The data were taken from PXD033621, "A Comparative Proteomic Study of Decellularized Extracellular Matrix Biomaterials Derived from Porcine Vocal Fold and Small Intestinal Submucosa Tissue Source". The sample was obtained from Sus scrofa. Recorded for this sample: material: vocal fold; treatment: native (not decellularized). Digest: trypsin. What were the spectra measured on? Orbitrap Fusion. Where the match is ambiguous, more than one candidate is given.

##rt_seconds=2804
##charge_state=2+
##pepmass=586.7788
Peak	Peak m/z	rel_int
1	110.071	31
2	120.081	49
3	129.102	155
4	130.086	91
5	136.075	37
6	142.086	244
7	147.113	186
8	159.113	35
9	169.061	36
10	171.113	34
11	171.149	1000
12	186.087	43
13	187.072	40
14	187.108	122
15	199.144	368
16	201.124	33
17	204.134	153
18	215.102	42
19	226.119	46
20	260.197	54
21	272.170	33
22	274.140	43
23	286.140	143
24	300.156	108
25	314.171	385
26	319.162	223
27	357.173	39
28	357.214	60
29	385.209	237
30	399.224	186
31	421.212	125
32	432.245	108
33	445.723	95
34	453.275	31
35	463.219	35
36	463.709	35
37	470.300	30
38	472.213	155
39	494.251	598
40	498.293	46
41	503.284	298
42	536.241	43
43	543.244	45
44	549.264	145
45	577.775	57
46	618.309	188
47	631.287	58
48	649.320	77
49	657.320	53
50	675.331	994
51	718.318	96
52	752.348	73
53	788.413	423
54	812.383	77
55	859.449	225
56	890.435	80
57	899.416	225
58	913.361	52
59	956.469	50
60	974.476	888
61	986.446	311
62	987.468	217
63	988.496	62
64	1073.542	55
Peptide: K(cm)SSYLDC(cm)IK [likely]
Peak assignments: {"986.446": "y8", "899.416": "y7", "319.162": "b5^2", "147.113": "y1", "129.102": "y1-18", "421.212": "y3", "130.086": "y1-17", "812.383": "y6", "649.320": "y5", "752.348": "b6", "577.775": "prec-18^2", "260.197": "y2", "913.361": "b7", "274.140": "b2", "536.241": "y4", "136.075": "imm Y", "159.113": "a1"}